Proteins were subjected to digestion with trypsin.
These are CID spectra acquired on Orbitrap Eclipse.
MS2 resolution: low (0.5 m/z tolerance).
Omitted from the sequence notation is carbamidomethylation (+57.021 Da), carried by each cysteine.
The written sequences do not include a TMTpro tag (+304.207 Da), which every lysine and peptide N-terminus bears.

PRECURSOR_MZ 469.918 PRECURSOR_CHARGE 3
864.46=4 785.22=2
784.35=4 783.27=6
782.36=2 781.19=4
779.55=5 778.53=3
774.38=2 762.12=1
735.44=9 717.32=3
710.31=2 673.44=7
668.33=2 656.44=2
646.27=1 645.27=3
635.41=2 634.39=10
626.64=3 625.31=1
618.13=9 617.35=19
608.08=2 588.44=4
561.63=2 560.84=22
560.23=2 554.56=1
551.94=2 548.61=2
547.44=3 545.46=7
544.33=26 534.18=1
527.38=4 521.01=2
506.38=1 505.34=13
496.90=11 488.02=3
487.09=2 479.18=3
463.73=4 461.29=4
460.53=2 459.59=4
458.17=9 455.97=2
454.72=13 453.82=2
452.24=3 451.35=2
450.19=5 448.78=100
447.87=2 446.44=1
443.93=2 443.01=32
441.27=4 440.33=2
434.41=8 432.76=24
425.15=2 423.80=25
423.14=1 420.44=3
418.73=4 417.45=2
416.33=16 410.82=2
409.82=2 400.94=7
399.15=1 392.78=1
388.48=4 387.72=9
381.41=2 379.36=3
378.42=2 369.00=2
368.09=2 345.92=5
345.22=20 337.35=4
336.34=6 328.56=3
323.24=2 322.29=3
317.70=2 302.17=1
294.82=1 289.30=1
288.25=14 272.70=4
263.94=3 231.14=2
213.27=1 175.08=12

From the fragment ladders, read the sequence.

The precursor has m/z 469.918 and charge 3+, which gives a neutral mass of 1406.732 Da.

From a start of water plus a proton (19.018), the y ions read from the C-terminal end:
y1 175.08: +156.06 = R
y2 288.25: +113.17 = L/I
y3 416.33: +128.08 = Q
y4 544.33: +128.00 = Q
y5 673.44: +129.11 = E
Delta mass, final y ion to intact peptide (MH+): 734.30 = unidentified residues

Start at 1.007 (a proton) and follow the b series from the N-terminus:
b1 434.41: +433.40 = E with the terminal +304.21
b2 505.34: +70.93 = A
b3 634.39: +129.05 = a gap consistent with E
b4 735.44: +101.05 = T
b5 864.46: +129.02 = E

These singly charged ions give only part of the sequence: EA[129.05]TEQQLR. L is written for L/I.

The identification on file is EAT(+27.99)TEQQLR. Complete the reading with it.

Gap 129.05 -> T(+27.99) (129.043)
The peptide's calculated mass is 1406.733 Da.

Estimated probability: 0.90
Matched peaks:
175.08	y1+ +R
288.25	y2+ +L
416.33	y3+ +Q
544.33	y4+ +Q
272.70	y4++
673.44	y5+ +E
387.72	y6++ +T
452.24	y7++ +T(+27.99)
434.41	b1+ +E
505.34	b2+ +A
634.39	b3+ +T(+27.99)
735.44	b4+ +T
864.46	b5+ +E
432.76	b5++
496.90	b6++ +Q
560.84	b7++ +Q
617.35	b8++ +L
423.80	b5-H2O++
417.45	y3+ M+1
506.38	b2+ M+1
545.46	y4+ M+1
635.41	b3+ M+1